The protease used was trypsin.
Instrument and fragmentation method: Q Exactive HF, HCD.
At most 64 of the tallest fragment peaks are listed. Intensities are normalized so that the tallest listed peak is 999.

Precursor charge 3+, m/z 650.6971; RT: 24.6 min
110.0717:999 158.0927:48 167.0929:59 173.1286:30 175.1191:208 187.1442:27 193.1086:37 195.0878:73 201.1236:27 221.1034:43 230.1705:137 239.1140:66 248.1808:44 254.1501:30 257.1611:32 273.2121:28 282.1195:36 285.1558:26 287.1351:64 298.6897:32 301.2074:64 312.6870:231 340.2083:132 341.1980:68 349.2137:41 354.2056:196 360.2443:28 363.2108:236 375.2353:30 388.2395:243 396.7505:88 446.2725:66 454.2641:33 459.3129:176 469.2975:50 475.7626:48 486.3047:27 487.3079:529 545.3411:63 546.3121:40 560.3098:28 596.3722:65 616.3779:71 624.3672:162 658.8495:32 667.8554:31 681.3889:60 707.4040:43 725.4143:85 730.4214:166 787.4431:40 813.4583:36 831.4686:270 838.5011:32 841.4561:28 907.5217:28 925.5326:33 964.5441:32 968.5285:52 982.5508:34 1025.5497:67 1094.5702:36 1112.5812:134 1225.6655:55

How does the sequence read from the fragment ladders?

For the precursor at m/z 650.6971 in charge state 3+, the neutral mass is 1949.069 Da.

y ladder, read from the C-terminal end, beginning with water plus a proton (19.018):
y1 175.1191: +156.1013 = R
y3 375.2353: +200.1162 = a gap that could be L/I + S, or T + V
y4 446.2725: +71.0372 = A
y5 545.3411: +99.0686 = V
y6 616.3779: +71.0368 = A
y7 730.4214: +114.0435 = N
y8 831.4686: +101.0472 = T
y9 968.5285: +137.0599 = H
y10 1025.5497: +57.0212 = G
y11 1112.5812: +87.0315 = S
y12 1225.6655: +113.0843 = L/I
Last y ion to whole peptide (MH+): 724.41 = a gap that this step does not resolve

b fragments, read from the N-terminus, starting with one proton (1.007):
b1 301.2074: +300.2001 = A with the terminal +229.16
b2 388.2395: +87.0321 = S
b3 487.3079: +99.0684 = V
b4 624.3672: +137.0593 = H
b5 725.4143: +101.0471 = T
b6 838.5011: +113.0868 = L/I
b7 925.5326: +87.0315 = S
b8 982.5508: +57.0182 = G

The steps fix [+229.1629]-ASVHTLSGHTNAVA<gap 200.1162>R, where a mass stands for residues that they leave open. Mass does not tell L from I, so L stands for either.

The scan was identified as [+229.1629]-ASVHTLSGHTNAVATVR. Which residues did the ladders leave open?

200.1162 = TV (calculated 200.116)
Total: 1949.065 Da calculated, 1949.069 Da from the precursor.

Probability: 99%
Fragment assignments: 110.0717 = H immonium, 487.3079 = b3, 831.4686 = y8, 388.2395 = b2, 363.2108 = b5^2+, 312.6870 = b4^2+, 175.1191 = y1, 354.2056 = b5-H2O^2+, 459.3129 = a3, 730.4214 = y7, 624.3672 = b4, 230.1705 = cleaved tag, 1112.5812 = y11, 725.4143 = b5, 195.0878 = int GH, 616.3779 = y6, 1025.5497 = y10, 239.1140 = int HT, 446.2725 = y4, 596.3722 = a4, 301.2074 = b1, 287.1351 = int TNA, 545.3411 = y5, 167.0929 = int GH-CO, 1225.6655 = y12, 968.5285 = y9, 469.2975 = b3-H2O, 475.7626 = y9-H2O^2+, 158.0927 = y1-NH3, 707.4040 = b5-H2O, 221.1034 = int HT-H2O, 1094.5702 = y11-H2O, 282.1195 = int SGH, 813.4583 = y8-H2O, 982.5508 = b8, 925.5326 = b7, 454.2641 = b7-H2O^2+, 964.5441 = b8-H2O, 257.1611 = y2-NH3, 658.8495 = b11-H2O^2+, 838.5011 = b6, 667.8554 = b11^2+, 375.2353 = y3, 173.1286 = int LS-CO, 907.5217 = b7-H2O, 273.2121 = a1, 560.3098 = b9^2+, 360.2443 = a2, 201.1236 = int LS, 285.1558 = int NAV